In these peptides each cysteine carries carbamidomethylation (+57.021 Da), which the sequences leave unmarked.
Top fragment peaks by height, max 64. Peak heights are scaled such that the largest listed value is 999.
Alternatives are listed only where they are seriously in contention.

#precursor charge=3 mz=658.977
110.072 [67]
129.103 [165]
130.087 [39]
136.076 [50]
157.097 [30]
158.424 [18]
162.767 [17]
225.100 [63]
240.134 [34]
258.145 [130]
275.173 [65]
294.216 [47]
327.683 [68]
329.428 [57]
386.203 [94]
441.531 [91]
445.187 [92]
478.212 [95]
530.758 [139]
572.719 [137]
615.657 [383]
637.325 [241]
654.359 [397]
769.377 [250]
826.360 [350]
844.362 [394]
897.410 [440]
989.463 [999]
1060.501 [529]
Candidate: GVTSHSTSSAAGYDHLEQK (high, 90%)
PTMs: none | Molecular formula: C82H127N25O32 | Backbone bonds with an ion: 7 of 18 | Measured neutral mass: 1973.909 Da | Order not fixed by the main ion series: G1-V2, S4-A10, G12-Y13, H15-E17, Q18-K19
Peaks accounted for: 110.07 = imm(H); 129.10 = a2; 130.09 = y1-NH3; 136.08 = imm(Y); 157.10 = b2; 225.10 = int. SH; 240.13 = b3-H2O; 258.15 = b3; 275.17 = y2; 327.68 = y5^2+; 386.20 = y3-H2O; 530.76 = y9^2+; 637.33 = y5-NH3; 654.36 = y5; 769.38 = y6; 826.36 = b9-H2O; 897.41 = b10-H2O; 989.46 = y8; 1060.50 = y9

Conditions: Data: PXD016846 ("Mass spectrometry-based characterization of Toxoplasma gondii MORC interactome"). Species listed for the study: Toxoplasma gondii RH and Toxoplasma gondii PRU. Proteins were proteolysed with trypsin.